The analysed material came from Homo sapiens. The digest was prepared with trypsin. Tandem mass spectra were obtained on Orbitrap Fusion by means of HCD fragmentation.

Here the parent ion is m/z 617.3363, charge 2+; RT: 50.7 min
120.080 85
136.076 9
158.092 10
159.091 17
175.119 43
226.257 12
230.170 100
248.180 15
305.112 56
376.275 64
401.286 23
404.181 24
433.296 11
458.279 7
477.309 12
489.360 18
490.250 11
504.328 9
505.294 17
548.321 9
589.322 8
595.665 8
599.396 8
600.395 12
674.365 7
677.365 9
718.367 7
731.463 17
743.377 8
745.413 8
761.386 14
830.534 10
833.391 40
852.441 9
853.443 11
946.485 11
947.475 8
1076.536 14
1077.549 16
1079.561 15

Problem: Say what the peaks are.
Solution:
158.092  y1-NH3
175.119  y1
230.170  whole tag
401.286  y3
490.250  b2
589.322  b3
718.367  b4
833.391  b5
946.485  b6

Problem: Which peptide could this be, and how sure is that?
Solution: [TMT6plex]-MEVEDLLR
ID confidence: confident, 99%

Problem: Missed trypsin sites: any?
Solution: There are none.

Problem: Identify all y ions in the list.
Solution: y1 and y3.

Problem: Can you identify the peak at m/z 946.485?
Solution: Identity of m/z 946.485: b6 - the first 6 residues (MEVEDL), charge 1+.

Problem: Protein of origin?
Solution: Chromodomain-helicase-DNA-binding protein 6 (CHD6, Q8TD26), residues 950 to 957.